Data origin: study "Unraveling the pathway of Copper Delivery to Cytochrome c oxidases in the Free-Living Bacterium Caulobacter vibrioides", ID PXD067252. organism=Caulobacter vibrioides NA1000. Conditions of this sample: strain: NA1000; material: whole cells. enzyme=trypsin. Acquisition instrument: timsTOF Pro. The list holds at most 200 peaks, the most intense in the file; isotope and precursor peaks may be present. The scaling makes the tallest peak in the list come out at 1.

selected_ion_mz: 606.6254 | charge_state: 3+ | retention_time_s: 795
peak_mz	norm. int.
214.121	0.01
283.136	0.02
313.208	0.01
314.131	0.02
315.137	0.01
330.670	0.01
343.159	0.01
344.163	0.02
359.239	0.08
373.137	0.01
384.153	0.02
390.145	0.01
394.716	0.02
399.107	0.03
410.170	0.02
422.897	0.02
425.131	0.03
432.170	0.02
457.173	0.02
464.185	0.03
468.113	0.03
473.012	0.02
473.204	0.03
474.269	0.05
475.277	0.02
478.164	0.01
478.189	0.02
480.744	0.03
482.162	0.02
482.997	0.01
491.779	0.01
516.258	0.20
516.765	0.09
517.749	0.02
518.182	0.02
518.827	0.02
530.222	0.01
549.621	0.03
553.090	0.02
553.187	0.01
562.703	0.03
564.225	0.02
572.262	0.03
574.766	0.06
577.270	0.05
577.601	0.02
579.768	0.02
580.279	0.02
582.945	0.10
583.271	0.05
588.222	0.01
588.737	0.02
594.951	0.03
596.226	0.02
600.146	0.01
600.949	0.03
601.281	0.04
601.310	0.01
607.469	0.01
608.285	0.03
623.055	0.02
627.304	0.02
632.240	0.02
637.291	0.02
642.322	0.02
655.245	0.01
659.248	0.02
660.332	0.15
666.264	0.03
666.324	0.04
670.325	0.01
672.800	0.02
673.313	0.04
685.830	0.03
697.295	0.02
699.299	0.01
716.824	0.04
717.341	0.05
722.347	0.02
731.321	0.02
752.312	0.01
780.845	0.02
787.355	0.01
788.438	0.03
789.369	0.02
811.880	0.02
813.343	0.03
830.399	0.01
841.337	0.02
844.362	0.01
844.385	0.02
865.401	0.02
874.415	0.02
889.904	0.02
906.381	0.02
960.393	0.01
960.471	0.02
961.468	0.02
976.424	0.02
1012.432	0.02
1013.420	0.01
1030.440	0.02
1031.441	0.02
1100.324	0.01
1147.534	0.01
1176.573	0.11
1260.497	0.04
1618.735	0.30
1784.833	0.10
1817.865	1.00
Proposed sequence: DEEIPADLM[Oxidation]KDAVEAR - 0.40 / DEEIPADLM[Oxidation]DKAVEAR - 0.35
The order of two neighbouring residues is in doubt.
Fragment ions (top candidate):
* 330.670 = y6²⁺
* 394.716 = y7²⁺
* 474.269 = y4
* 516.258 = y9-NH3²⁺
* 516.765 = y9-NH3²⁺ isotope
* 579.768 = b10²⁺
* 600.949 = precursor-NH3³⁺
* 601.281 = precursor-NH3³⁺ isotope
* 637.291 = b11²⁺
* 642.322 = y6-H2O
* 660.332 = y6
* 666.324 = y12²⁺
* 672.800 = b12²⁺
* 722.347 = b13²⁺
* 752.312 = b7-H2O
* 788.438 = y7
* 865.401 = b8-H2O
* 1012.432 = b9-H2O
* 1030.440 = b9
* 1031.441 = b9 isotope
* 1817.865 = precursor